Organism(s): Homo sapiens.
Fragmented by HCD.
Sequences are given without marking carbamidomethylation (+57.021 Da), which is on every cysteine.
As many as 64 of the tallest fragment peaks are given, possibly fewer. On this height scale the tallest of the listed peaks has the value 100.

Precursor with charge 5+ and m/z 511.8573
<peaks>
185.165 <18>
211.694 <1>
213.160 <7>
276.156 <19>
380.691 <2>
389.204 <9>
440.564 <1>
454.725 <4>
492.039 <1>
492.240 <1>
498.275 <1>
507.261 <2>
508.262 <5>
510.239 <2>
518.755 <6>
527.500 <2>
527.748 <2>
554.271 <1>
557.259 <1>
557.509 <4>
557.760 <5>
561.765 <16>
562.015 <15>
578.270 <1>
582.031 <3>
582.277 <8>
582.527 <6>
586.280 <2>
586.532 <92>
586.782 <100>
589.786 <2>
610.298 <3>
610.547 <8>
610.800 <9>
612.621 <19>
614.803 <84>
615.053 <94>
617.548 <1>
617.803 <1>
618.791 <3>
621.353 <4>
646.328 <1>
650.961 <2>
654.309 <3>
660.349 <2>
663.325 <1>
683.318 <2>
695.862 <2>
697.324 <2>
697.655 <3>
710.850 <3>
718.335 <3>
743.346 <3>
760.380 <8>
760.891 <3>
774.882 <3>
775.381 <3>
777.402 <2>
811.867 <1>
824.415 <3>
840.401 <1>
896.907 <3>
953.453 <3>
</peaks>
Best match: VLVHRDGREQEAEQMPEYRGR
Conf.: 99%
Precursor mass error: +1.6 ppm; Intensity explained: 19%; Bonds covered: 12 of 20; From protein: Butyrophilin subfamily 1 member A1 (BTN1A1, Q13410); Position in protein: 74-94; Organism: Homo sapiens; Precursor neutral mass: 2554.250 Da
Matched peaks:
* 185.165 = a(2)
* 213.160 = b(2)
* 276.156 = y(4)^2
* 380.691 = y(6)-NH3^2
* 389.204 = y(6)^2
* 440.564 = b(11)^3
* 454.725 = y(7)^2
* 507.261 = b(13)^3
* 510.239 = y(8)-NH3^2
* 518.755 = y(8)^2
* 612.621 = y(15)^3
* 618.791 = y(10)^2
* 650.961 = y(16)^3
* 660.349 = b(11)^2
* 663.325 = y(5)-NH3
* 683.318 = y(11)^2
* 695.862 = b(12)^2
* 760.380 = b(13)^2
* 775.381 = b(19)^3
* 777.402 = y(6)
* 811.867 = y(13)^2
* 824.415 = b(14)^2